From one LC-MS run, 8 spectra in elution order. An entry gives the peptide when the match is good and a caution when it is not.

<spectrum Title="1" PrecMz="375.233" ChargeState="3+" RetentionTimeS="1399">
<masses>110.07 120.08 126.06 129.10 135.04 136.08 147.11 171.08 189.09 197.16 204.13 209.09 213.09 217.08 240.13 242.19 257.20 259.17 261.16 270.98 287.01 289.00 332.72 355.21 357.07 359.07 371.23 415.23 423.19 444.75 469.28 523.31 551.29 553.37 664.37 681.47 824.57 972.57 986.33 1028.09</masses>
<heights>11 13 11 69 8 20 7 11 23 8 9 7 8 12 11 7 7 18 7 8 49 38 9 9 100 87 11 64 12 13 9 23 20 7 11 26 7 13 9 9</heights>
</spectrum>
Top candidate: KLKEPLPNGK [85%]
Formula: C51H90N14O14; Monoisotopic mass: 1122.6761 Da; Taxon: Homo sapiens; Measured neutral mass: 1122.677 Da
Peak assignments: y1-H2O = 129.10; y4 = 415.23; y2 = 204.13; y1 = 147.11; b2 = 242.19

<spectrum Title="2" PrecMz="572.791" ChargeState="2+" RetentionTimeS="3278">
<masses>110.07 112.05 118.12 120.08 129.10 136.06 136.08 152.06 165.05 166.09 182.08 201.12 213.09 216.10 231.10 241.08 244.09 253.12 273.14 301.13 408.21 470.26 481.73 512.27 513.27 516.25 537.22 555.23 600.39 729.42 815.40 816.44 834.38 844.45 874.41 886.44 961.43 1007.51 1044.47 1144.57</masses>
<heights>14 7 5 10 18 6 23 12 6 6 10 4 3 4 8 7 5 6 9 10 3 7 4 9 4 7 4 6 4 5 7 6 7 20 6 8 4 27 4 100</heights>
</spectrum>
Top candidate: HYDELQARL [95%]
Formula: C50H77N15O16; Monoisotopic mass: 1143.5673 Da; Taxon: Homo sapiens; Measured neutral mass: 1143.567 Da
Peak assignments: prec = 1144.57; y8 = 1007.51; imm Y = 136.08; y7 = 844.45; imm H = 110.07; b2 = 301.13; a2 = 273.14; y6 = 729.42; y5 = 600.39

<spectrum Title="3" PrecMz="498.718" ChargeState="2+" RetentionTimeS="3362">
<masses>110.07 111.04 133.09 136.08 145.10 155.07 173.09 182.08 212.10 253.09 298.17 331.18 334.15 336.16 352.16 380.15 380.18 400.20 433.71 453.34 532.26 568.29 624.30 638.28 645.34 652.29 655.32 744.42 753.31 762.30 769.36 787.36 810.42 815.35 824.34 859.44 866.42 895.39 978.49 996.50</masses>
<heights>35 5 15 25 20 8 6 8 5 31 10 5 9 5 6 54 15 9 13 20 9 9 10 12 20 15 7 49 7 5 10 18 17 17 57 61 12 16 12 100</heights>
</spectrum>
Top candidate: TAASAYSYY [60%]
Measured neutral mass: 995.421 Da
Peak assignments: y7 = 824.34; imm Y = 136.08; a2 = 145.10; a8 = 787.36; b8 = 815.35; y8 = 895.39; b7 = 652.29; a7 = 624.30; y1 = 182.08; y6 = 753.31; b2 = 173.09
Probable co-eluting peptide: MPNSPAPHF [z=2] - y3 = 400.20; y5 = 568.29; y6 = 655.32; y7 = 769.36; y8 = 866.42

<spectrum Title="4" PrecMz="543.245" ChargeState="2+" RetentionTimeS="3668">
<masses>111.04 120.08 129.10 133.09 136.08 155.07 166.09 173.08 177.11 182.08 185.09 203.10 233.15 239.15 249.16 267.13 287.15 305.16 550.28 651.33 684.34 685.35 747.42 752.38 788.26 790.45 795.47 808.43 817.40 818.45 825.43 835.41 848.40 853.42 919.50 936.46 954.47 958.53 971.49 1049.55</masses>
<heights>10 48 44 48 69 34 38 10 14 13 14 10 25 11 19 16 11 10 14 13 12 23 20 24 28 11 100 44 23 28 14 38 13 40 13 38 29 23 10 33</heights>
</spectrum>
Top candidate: CETEDFKTL [60%]; alternatively MPSSDTTVTF [10%]
The fragments do not clearly separate these candidates.
Measured neutral mass: 1084.475 Da
Peak assignments (best match): imm F = 120.08; y7 = 853.42; y7-H2O = 835.41; y2 = 233.15; y6 = 752.38

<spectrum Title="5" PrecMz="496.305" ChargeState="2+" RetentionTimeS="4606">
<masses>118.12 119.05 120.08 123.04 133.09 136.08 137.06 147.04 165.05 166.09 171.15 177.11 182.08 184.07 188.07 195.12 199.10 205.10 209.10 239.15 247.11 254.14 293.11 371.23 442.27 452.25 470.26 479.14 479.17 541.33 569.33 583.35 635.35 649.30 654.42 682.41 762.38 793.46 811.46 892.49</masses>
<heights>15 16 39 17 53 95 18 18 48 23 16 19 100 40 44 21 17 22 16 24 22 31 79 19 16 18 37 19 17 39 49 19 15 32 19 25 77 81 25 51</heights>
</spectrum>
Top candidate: not identified
Measured neutral mass: 990.595 Da

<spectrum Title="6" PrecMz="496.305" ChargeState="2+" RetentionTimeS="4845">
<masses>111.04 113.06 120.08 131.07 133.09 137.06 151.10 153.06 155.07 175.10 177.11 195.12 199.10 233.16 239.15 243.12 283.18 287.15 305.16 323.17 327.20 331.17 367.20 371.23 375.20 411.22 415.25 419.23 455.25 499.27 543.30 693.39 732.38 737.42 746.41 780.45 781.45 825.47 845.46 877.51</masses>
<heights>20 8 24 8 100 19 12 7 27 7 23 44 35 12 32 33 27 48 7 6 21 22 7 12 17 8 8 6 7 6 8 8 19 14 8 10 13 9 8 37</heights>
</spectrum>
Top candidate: unidentified
Measured neutral mass: 990.595 Da

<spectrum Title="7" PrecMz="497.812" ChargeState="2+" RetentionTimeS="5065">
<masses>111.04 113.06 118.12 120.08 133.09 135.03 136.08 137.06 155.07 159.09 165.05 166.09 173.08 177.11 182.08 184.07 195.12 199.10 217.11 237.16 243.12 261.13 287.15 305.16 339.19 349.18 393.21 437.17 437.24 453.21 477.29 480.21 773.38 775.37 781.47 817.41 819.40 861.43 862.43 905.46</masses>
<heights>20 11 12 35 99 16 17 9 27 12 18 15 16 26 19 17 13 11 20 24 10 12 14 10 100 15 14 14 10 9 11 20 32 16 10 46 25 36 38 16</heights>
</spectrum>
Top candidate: unidentified
Measured neutral mass: 993.609 Da

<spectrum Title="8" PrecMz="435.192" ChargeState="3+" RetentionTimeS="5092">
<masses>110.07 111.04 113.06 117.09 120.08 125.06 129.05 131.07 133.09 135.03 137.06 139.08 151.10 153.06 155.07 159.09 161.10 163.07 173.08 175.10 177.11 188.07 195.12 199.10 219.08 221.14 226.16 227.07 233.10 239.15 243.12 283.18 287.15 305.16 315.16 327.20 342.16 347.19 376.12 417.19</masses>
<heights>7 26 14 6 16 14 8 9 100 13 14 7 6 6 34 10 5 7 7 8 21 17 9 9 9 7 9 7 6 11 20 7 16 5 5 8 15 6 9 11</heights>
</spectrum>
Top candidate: no confident match
Measured neutral mass: 1302.554 Da

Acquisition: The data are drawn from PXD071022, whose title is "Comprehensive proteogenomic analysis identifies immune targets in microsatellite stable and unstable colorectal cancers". The specimen is from Homo sapiens. Experimental condition: material: primary tumor tissue (sigmoid colon); clinical group: colon adenocarcinoma; extract: HLA class I peptides (W6/32 immunoprecipitation). Protease treatment was omitted before the peptides were measured. Which instrument? Orbitrap Ascend.